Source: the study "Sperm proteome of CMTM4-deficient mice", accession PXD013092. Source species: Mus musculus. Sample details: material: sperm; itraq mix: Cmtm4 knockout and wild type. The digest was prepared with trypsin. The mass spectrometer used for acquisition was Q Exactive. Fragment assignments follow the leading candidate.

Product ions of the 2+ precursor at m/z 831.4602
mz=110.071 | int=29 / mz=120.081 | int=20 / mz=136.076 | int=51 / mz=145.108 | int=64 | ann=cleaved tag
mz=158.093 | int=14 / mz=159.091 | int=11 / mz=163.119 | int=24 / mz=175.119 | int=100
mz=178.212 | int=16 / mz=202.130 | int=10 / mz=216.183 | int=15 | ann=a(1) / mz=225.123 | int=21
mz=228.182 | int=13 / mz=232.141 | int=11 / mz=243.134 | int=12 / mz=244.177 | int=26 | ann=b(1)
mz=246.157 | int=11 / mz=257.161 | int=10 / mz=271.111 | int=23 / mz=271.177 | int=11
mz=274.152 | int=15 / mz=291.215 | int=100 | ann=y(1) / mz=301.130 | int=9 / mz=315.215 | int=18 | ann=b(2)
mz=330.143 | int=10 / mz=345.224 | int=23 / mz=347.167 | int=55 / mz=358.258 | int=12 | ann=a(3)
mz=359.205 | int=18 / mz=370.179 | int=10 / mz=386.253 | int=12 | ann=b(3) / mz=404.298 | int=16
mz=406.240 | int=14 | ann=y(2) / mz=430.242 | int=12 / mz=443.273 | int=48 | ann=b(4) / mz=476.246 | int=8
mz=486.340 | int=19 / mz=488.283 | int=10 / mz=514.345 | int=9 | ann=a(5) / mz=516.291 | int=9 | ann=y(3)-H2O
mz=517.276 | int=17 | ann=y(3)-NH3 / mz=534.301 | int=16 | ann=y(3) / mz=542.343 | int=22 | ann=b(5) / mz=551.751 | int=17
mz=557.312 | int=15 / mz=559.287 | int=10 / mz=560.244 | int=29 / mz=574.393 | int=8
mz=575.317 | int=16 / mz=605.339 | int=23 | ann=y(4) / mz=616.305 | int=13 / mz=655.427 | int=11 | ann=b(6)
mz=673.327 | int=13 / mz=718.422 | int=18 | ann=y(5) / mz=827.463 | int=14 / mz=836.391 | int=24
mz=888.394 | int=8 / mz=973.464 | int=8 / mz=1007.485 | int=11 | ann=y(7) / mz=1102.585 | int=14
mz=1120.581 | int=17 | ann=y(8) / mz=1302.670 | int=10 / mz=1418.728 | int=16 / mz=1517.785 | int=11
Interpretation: (itraq4)-VAAGVLC(cam)ELAQDK(itraq4) (very strong)
Mods: an iTRAQ 4-plex tag on the N-terminus, carbamidomethylation on C7 and an iTRAQ 4-plex tag on K13; Formula: C66[13C]6H124N18[15N]2O22S; Calculated monoisotopic mass: 1660.9062 Da; Share of listed intensity explained: 36%; Backbone bonds with an ion: 11 of 12; Stretches of unproven order: C7-E8